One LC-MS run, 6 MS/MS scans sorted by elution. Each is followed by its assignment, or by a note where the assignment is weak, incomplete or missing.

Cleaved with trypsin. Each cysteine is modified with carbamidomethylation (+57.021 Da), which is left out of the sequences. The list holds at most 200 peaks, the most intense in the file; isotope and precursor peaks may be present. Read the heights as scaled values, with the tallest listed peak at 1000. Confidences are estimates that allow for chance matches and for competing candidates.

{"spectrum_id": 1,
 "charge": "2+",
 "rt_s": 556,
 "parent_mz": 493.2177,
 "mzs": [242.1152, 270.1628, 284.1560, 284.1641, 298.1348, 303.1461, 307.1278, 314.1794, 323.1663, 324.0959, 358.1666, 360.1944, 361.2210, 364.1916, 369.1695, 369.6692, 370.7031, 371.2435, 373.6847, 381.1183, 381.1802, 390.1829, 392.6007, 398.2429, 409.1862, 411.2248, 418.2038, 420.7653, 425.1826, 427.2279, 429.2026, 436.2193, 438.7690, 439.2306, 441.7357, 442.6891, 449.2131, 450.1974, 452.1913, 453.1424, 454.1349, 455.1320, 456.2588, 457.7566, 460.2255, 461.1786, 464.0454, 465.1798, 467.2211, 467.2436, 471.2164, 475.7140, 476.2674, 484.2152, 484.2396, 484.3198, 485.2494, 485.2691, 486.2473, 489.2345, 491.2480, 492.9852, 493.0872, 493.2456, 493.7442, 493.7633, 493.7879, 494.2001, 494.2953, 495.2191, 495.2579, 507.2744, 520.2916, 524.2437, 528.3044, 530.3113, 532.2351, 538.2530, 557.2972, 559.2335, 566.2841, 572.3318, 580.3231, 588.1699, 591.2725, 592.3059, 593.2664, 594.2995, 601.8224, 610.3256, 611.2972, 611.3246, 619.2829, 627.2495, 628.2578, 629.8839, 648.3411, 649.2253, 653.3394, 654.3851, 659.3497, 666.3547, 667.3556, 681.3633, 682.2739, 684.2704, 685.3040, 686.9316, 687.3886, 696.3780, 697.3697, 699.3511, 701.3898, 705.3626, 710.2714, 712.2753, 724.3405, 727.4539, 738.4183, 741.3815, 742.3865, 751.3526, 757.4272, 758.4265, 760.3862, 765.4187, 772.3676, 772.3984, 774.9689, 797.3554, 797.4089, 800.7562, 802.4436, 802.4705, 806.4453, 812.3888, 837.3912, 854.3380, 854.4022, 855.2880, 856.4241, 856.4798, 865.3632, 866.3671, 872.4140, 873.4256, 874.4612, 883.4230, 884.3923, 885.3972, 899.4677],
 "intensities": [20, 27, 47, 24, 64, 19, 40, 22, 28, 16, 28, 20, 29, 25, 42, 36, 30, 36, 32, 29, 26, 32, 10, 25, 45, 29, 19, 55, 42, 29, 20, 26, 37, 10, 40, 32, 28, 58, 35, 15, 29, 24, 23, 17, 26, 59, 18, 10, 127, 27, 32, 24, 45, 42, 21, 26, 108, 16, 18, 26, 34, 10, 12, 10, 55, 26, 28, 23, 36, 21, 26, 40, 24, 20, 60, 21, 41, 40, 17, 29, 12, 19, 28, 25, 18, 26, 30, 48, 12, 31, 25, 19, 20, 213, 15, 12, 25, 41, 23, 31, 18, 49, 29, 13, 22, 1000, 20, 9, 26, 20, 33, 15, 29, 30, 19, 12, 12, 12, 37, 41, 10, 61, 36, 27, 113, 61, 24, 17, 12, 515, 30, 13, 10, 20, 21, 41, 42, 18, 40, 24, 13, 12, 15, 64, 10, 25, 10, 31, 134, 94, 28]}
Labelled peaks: b3-H2O = 284.1560; internal CY = 324.0959; internal GCY = 381.1183; y3-H2O = 449.2131; y3-NH3 = 450.1974; internal CYE = 453.1424; y3 = 467.2211; prec-H2O^2+ = 484.2152; internal LGCY = 494.2001; y4 = 627.2495; y4 iso1 = 628.2578; b6 = 682.2739; y5 = 684.2704; y6 = 797.3554; y7-H2O = 866.3671; y7 = 884.3923; y7 iso1 = 885.3972
Candidates:
* TSLGCYER (good, 95%)
Mods: only the fixed ones | Theoretical neutral mass: 984.4335 Da

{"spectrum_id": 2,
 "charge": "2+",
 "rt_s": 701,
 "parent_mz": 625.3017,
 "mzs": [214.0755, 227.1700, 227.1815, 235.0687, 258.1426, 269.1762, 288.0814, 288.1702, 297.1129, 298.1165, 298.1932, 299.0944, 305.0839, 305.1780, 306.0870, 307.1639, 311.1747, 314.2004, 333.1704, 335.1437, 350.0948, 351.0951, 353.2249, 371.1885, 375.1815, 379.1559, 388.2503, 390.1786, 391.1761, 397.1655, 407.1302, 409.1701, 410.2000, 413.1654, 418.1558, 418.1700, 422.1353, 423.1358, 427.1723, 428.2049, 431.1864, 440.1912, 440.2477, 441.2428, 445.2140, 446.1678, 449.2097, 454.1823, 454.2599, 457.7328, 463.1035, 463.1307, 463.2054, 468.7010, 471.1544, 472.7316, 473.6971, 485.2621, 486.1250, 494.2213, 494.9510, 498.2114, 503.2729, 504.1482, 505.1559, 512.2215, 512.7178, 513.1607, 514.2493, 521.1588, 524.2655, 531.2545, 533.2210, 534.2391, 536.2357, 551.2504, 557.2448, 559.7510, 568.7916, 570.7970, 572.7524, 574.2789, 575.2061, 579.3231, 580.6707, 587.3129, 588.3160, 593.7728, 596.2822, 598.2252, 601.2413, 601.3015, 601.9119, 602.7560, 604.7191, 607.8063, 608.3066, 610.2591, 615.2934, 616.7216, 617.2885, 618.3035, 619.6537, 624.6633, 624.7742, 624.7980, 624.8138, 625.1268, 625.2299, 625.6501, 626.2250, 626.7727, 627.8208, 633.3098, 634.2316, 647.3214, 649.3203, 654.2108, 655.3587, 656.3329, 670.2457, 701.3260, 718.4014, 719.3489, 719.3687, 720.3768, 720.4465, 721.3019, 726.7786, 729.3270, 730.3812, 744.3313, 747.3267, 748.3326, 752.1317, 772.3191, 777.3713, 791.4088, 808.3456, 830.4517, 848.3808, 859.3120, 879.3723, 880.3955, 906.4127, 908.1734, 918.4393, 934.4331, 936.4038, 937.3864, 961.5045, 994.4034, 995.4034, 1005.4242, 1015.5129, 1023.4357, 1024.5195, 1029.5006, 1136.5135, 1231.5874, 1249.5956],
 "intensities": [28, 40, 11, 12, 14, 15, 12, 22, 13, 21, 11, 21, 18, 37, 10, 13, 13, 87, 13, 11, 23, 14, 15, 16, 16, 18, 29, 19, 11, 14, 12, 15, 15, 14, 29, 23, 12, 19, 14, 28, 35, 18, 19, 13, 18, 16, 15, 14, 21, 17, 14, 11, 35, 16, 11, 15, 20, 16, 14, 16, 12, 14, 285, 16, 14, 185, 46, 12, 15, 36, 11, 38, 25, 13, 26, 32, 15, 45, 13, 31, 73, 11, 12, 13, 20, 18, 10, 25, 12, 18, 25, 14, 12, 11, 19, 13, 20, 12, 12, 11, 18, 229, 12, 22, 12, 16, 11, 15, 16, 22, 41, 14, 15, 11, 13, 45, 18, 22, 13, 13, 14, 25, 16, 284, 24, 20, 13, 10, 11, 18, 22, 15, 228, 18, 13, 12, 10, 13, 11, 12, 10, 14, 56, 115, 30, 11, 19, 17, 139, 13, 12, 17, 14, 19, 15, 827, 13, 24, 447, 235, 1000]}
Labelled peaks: none
Candidates: not identified

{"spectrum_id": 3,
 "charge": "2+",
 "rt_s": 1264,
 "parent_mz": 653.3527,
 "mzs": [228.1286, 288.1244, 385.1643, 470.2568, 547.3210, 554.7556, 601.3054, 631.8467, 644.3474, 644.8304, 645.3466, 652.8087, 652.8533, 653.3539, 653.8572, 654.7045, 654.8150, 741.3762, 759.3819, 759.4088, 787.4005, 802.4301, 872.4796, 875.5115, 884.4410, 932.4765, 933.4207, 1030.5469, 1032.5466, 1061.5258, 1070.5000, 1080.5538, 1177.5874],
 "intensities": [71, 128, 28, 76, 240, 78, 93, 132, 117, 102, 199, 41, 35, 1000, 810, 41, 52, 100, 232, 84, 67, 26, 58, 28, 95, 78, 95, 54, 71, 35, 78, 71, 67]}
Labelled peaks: b5 = 547.3210; prec-H2O^2+ = 644.3474; prec-NH3^2+ = 644.8304; prec^2+ = 653.3539; prec^2+ iso1 = 653.8572; y7-H2O = 741.3762; y7 = 759.3819; b8 = 802.4301; y8 = 872.4796; y10 = 1030.5469; y11 = 1177.5874
Candidates:
* KFGTLPTGEEVK (good, 85%)
Mods: none | Theoretical neutral mass: 1304.6976 Da

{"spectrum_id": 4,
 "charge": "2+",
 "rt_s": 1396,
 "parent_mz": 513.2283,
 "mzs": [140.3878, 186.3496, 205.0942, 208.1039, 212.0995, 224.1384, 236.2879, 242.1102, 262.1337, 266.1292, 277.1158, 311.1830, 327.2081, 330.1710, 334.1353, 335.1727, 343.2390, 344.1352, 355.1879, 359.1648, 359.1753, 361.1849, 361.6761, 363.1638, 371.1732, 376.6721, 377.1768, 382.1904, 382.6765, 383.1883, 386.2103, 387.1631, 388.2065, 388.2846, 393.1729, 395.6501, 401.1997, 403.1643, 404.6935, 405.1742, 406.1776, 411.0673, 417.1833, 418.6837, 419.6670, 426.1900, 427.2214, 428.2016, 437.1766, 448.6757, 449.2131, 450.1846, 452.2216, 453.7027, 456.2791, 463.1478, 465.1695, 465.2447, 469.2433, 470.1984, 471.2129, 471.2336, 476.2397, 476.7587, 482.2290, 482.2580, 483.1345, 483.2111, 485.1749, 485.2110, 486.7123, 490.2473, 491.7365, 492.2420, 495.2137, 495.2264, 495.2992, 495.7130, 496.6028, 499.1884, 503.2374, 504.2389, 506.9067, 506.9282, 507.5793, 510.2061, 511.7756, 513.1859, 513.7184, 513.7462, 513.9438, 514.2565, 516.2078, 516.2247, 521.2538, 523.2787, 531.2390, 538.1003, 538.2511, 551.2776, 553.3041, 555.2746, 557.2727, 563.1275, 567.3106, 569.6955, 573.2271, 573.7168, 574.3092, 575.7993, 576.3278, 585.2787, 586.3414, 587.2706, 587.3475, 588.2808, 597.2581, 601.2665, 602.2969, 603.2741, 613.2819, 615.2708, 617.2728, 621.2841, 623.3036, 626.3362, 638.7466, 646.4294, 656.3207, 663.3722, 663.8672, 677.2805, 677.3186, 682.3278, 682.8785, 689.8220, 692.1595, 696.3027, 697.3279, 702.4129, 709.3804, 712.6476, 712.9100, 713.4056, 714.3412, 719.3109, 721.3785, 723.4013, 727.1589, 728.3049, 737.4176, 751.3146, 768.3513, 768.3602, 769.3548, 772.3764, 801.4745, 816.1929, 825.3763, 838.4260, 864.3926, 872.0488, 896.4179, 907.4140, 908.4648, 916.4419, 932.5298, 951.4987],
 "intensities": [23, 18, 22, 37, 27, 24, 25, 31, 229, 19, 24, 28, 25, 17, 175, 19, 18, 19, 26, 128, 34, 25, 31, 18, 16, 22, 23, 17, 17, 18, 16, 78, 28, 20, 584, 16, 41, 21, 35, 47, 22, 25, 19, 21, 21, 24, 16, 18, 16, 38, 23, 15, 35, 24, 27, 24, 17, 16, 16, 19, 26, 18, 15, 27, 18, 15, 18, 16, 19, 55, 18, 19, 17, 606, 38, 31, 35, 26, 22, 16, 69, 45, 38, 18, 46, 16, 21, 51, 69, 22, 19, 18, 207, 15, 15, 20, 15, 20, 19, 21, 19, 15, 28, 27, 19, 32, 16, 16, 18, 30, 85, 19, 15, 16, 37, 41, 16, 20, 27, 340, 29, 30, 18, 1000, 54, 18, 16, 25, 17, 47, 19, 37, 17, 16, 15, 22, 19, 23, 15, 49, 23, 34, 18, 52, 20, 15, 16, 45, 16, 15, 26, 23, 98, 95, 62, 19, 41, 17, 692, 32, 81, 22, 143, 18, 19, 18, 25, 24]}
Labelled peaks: internal GF = 205.0942; y2 = 262.1337; internal FE = 277.1158; internal GFE = 334.1353; a4 = 377.1768; b4-H2O = 387.1631; y3 = 393.1729; b4 = 405.1742; b4 iso1 = 406.1776; y4 = 492.2420; b5-H2O = 516.2078; y5-H2O = 603.2741; b6-H2O = 615.2708; y5 = 621.2841; y6-NH3 = 751.3146; y6 = 768.3602; y7 = 825.3763; y8 = 896.4179
Candidates:
* EAGFEVMDK (good, 95%)
Mods: none | Theoretical neutral mass: 1024.4535 Da

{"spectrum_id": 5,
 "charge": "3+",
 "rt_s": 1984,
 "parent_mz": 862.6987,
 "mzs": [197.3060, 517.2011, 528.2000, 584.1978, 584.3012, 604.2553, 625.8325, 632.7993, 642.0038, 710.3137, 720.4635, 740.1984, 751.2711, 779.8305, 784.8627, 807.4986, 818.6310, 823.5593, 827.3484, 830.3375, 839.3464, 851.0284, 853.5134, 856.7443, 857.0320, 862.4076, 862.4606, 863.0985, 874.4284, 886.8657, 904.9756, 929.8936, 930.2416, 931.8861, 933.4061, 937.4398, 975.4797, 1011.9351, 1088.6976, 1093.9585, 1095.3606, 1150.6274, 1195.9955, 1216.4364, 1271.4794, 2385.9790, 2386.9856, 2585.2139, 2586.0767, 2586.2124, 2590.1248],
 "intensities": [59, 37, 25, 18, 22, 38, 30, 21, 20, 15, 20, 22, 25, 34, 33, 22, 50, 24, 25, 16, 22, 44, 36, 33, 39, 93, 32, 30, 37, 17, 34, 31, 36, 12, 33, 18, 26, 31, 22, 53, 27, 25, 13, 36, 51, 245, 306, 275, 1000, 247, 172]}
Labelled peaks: none
Candidates: unidentified

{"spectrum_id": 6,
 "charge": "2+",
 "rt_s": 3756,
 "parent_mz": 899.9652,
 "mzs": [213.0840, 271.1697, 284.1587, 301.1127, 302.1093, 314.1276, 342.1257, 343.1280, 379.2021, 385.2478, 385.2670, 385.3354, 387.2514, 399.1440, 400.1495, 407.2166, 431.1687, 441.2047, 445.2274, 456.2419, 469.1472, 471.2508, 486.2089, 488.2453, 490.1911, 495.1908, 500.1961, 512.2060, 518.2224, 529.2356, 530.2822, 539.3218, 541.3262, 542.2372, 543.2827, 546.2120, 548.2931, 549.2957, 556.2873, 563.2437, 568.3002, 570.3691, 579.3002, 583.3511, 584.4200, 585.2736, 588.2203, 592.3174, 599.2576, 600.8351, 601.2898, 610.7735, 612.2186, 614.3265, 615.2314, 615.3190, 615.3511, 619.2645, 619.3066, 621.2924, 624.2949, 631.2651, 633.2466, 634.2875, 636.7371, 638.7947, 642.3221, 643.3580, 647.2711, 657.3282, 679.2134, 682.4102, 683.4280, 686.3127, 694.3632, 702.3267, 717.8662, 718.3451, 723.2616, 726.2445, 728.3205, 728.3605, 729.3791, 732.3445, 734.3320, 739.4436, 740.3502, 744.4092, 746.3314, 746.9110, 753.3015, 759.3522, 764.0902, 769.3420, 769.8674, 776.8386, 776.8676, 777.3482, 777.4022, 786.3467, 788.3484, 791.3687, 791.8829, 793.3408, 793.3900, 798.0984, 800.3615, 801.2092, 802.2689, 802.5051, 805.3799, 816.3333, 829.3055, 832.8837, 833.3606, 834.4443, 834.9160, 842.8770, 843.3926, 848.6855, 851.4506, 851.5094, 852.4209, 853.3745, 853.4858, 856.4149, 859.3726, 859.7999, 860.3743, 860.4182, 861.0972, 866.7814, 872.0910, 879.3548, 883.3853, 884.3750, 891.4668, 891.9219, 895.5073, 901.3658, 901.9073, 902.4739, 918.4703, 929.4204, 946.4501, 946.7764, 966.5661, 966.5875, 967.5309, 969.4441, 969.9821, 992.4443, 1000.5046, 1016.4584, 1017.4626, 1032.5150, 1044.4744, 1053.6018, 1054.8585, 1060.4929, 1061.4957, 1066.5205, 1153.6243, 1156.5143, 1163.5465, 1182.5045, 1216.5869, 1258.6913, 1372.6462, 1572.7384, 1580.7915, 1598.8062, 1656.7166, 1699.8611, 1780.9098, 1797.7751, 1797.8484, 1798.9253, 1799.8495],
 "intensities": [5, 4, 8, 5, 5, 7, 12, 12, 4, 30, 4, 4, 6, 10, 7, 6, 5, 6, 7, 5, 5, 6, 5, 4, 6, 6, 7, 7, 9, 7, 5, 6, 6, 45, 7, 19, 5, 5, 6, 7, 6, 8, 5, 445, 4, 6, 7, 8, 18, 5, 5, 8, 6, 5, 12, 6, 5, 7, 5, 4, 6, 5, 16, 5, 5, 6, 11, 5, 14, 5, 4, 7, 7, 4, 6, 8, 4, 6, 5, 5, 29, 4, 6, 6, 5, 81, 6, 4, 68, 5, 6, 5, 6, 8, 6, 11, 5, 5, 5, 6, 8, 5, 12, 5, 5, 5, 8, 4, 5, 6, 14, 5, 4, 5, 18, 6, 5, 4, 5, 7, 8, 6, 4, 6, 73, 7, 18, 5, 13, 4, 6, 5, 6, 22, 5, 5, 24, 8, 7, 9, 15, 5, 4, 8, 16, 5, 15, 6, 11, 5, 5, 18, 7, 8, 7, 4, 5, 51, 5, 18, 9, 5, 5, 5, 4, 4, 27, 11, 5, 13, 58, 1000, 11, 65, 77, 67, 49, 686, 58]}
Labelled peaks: none
Candidates: no confident match